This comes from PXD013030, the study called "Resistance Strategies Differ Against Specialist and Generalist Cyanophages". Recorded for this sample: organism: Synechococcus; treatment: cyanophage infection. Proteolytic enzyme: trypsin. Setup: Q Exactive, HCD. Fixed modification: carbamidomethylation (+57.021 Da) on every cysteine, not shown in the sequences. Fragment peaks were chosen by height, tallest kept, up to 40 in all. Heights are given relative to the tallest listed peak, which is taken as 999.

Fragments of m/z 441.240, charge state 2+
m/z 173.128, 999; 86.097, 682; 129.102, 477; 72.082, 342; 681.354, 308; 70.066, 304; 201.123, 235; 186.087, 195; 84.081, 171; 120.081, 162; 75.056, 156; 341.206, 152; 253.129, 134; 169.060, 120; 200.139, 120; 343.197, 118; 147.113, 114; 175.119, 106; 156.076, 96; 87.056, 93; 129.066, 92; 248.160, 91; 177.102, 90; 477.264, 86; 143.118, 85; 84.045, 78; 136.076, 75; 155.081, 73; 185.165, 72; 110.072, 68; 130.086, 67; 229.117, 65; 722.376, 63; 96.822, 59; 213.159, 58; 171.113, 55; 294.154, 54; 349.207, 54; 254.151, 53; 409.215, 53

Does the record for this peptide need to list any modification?
No, nothing to report.

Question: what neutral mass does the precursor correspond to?
Multiplying (m/z − 1.00728) by 2 gives a neutral mass of 880.465 Da.

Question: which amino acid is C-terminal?
That is lysine (K).

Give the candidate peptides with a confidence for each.
SLGFGATTK
Estimated confidence: secure, 99%

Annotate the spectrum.
147.113 = y1, 248.160 = y2, 349.207 = y3, 477.264 = y5, 681.354 = y7, 201.123 = b2, 129.102 = y1-18, 130.086 = y1-17, 173.128 = a2, 129.066 = internal GA, 143.118 = internal LG-28, 171.113 = internal LG, 84.081 = immonium K-17, 86.097 = immonium L/I, 120.081 = immonium F